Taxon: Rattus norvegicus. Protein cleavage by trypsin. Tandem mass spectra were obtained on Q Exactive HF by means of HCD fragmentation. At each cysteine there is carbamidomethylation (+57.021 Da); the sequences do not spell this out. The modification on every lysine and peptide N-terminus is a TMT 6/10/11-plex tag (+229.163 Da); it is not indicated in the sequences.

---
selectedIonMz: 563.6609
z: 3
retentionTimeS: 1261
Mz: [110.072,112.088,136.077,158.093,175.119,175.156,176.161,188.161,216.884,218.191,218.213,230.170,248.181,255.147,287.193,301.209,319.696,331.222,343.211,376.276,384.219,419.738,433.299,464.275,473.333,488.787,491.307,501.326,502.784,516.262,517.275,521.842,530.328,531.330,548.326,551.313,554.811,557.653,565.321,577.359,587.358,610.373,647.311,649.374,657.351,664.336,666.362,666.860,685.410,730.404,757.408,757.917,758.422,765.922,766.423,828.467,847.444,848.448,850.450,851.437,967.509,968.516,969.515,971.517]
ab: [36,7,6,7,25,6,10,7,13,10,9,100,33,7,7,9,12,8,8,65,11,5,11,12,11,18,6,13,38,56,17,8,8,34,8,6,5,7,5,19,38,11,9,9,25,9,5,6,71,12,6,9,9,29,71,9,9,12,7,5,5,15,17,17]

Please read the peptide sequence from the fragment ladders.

Precursor (3+) at m/z 563.6609: neutral mass 1687.961 Da.

y ladder (C-terminus first), start = water + proton (19.018):
y1 376.276: +357.258 = K(+229.16)
y2 491.307: +115.031 = D
y4 685.410: +194.103 = maybe P + P
Spacing between the final y ion and MH+: 1003.56 = a gap (residues unknown)

b series read N-terminus first; origin at a proton (1.007):
b1 287.193: +286.186 = G with the terminal +229.16
b3 516.262: +229.069 = possibly D + N
b4 647.311: +131.049 = M

Joining the ladders at b 647.311 and y 685.410: 357.25 = K(+229.16)

Together the steps give G[229.069 Da]MK[194.103 Da]DK, with each open stretch written as its mass.

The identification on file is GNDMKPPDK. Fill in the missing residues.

Gap 229.069 -> ND (229.070)
Gap 194.103 -> PP (194.106)
The whole peptide comes to 1687.954 Da, against 1687.961 measured.

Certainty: high
Peak assignments: {"intact tag": 230.17, "b1": 287.19, "y4 2+": 343.21, "y1": 376.28, "y2": 491.31, "b5 2+": 502.78, "b3": 516.26, "y5 2+": 521.84, "b6 2+": 551.31, "prec-H2O 3+": 557.65, "y6 2+": 587.36, "b4": 647.31, "b8 2+": 657.35, "y4": 685.41}